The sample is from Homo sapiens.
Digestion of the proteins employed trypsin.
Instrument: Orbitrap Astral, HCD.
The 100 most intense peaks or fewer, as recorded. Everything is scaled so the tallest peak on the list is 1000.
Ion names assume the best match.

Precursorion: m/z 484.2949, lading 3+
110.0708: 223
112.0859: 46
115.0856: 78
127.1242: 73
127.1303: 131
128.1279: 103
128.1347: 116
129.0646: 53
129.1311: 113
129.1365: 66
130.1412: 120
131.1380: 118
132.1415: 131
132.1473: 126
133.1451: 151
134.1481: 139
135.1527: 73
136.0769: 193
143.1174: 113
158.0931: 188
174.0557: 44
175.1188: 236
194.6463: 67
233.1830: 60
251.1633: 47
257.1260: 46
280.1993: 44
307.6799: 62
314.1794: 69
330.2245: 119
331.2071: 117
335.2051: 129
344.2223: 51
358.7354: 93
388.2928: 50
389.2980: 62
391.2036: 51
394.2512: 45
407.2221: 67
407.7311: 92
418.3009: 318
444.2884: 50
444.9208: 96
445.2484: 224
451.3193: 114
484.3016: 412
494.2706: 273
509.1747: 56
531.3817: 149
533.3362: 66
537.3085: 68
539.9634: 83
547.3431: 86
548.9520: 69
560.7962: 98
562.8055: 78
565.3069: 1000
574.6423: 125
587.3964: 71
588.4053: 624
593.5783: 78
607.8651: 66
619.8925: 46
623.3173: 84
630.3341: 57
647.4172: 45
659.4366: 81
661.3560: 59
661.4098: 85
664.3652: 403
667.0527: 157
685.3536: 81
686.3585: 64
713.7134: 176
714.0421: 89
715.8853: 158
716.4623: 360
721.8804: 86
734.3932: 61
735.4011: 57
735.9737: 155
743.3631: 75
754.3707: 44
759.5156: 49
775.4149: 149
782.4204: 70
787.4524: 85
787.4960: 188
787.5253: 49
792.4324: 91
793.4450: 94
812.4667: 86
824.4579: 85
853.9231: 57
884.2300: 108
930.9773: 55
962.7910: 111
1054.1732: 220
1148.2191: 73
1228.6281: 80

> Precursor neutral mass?
Computed: 1449.863 Da. Method: (m/z − 1.00728) × 3.

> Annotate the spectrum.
[(112.09, "imm R-17"), (127.12, "reporter ion"), (127.13, "reporter ion"), (128.13, "reporter ion"), (128.13, "reporter ion"), (129.06, "int(GA)"), (129.13, "reporter ion"), (129.14, "reporter ion"), (130.14, "reporter ion"), (131.14, "reporter ion"), (132.14, "reporter ion"), (132.15, "reporter ion"), (133.15, "reporter ion"), (134.15, "reporter ion"), (135.15, "reporter ion"), (136.08, "imm Y"), (158.09, "y1-17"), (175.12, "y1"), (257.13, "int(GAGA)"), (314.18, "y3-17"), (331.21, "y3"), (418.30, "b1"), (494.27, "y4"), (531.38, "b2"), (565.31, "y5"), (588.41, "b3"), (659.44, "b4"), (716.46, "b5"), (775.41, "y8-17"), (787.50, "b6"), (792.43, "y8")]

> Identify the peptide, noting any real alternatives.
[TMTpro]-LLGAGAVAYGVR (confidence 99%)

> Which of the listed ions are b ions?
b1, b2, b3, b4, b5 and b6.

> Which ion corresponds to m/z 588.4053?
It is b3 at m/z 588.4053: the first 3 residues (LLG), charge 1+.

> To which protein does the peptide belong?
Prohibitin-2 (PHB2, Q99623), residues 26 to 37.

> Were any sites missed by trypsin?
None were missed.